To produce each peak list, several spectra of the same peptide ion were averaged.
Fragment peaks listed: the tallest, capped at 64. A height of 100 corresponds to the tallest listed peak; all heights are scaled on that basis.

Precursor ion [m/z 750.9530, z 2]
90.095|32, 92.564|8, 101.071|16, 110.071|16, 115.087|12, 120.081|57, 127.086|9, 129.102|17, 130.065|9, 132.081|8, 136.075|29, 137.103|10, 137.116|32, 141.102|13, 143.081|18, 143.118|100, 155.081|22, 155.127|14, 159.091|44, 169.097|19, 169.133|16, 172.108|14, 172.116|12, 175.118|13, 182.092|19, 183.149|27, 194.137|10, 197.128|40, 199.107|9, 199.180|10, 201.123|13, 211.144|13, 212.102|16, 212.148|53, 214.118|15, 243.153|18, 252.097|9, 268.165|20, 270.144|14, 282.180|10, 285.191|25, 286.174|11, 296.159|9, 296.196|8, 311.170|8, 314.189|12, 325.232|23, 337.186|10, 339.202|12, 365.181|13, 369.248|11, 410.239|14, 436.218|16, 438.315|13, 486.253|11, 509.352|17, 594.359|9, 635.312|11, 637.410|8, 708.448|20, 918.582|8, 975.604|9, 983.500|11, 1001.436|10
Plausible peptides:
#1 AVAAVNGPIAQALIGK(+8) [secure]
Modified residues: a heavy SILAC label on K16
Calculated monoisotopic mass: 1499.8915 Da
Matched intensity: 34%
Cleavages seen: 9 of 15
From protein: Enolase (eno, P0A6P9)
Protein positions: 67-82
Taxon: Escherichia coli
Order not shown by the fragments: A1-N6, P8-I9
Assignments: 143.118 (a2), 212.148 (y2), 137.116 (y1-H2O), 325.232 (y3), 708.448 (y7), 268.165 (int GPI), 509.352 (y5), 101.071 (Q immonium), 410.239 (int PIAQ), 155.127 (y1), 438.315 (y4), 339.202 (int GPIA), 282.180 (int PIA), 194.137 (y2-H2O), 594.359 (int PIAQAL), 975.604 (y10), 918.582 (y9), 637.410 (y6)

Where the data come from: Taxonomy: Escherichia coli. Fragmentation: HCD.